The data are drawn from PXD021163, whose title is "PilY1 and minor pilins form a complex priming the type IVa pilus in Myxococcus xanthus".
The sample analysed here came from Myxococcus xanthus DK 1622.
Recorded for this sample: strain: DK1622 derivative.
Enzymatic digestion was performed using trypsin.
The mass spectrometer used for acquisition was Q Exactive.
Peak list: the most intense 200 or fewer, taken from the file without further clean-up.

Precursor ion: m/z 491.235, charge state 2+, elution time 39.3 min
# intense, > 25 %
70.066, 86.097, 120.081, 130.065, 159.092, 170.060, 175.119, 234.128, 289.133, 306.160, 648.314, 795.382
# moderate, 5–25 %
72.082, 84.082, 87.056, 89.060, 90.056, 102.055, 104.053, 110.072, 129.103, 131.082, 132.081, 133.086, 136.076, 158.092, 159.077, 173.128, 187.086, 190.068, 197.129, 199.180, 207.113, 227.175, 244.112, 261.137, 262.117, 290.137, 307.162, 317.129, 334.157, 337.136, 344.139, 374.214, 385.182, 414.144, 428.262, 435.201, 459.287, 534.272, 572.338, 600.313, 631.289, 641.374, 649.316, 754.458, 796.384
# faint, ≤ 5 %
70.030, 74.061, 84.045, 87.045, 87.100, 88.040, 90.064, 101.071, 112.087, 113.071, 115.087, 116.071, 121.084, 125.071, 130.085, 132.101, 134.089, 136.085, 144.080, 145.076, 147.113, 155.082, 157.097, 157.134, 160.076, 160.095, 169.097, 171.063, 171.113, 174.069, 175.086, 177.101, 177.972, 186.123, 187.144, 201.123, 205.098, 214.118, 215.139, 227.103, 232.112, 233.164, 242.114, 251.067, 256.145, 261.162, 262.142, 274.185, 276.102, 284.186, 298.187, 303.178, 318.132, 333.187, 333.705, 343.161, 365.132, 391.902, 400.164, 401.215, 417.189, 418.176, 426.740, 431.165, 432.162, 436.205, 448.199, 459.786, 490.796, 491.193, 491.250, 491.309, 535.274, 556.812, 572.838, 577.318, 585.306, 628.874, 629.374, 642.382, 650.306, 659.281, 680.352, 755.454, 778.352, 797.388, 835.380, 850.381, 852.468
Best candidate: WFNVEMR
Posterior probability: 99%
Modified residues: none
Molecular formula: C45H64N12O11S
Calculated monoisotopic mass: 980.4538 Da
Bond coverage: 6 of 6
Source protein: Lipoprotein (MXAN_6831, Q1CXC5)
Species: Myxococcus xanthus
Neutral mass: 980.455 Da
Order not fixed by the main ion series: none
Peak identities: 175.119 y1, 306.160 y2, 435.201 y3, 534.272 y4, 648.314 y5, 795.382 y6, 334.157 b2, 448.199 b3, 158.092 y1-NH3, 289.133 y2-NH3, 417.189 y3-H2O, 418.176 y3-NH3, 631.289 y5-NH3, 778.352 y6-NH3, 659.281 b5-NH3, 186.123 int. NV-CO, 214.118 int. NV, 262.117 int. FN, 343.161 int. NVE, 72.082 Imm-V, 84.045 Imm-E-H2O, 87.056 Imm-N, 102.055 Imm-E, 104.053 Imm-M, 112.087 Imm-R-NH3, 120.081 Imm-F, 159.092 Imm-W, 121.084 Imm-F M+1, 160.095 Imm-W M+1, 290.137 y2-NH3 M+1, 307.162 y2 M+1, 436.205 y3 M+1, 535.274 y4 M+1, 649.316 y5 M+1, 796.384 y6 M+1, 797.388 y6 M+2